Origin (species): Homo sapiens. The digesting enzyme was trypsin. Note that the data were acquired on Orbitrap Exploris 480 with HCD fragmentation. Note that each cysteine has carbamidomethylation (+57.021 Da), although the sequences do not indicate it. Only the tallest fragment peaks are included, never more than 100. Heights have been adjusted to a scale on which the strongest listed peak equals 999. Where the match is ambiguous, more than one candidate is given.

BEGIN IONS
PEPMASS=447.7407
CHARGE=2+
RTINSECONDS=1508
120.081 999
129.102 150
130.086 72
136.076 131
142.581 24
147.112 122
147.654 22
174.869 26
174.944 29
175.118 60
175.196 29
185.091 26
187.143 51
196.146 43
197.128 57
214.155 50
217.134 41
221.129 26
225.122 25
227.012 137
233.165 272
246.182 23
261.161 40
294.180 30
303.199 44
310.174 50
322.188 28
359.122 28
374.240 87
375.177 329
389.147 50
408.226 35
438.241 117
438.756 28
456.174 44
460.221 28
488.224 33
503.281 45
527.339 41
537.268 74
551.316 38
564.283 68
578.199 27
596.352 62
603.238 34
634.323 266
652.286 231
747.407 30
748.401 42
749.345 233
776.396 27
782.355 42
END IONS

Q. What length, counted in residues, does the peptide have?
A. It contains 8 residues.

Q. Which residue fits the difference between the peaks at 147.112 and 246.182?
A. The residue matching the gap of 99.070 is valine (V), residue mass 99.068.

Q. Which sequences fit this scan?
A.
#1 FIMEAGVK	99%

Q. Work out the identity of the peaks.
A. 120.081 [immonium F], 233.165 [a2], 634.323 [y6], 129.102 [y1-H2O], 147.112 [y1], 374.240 [y4], 130.086 [y1-NH3], 389.147 [internal MEAG], 503.281 [y5], 303.199 [y3], 261.161 [b2], 747.407 [y7], 246.182 [y2]

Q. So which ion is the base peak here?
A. Ion immonium F is the peak at m/z 120.081: the immonium ion of phenylalanine.

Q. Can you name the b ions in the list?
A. b2.

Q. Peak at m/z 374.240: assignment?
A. The ion y4 gives the peak at m/z 374.240; it corresponds to the last 4 residues (AGVK), charge 1+.

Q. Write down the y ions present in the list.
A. y1, y2, y3, y4, y5, y6 and y7.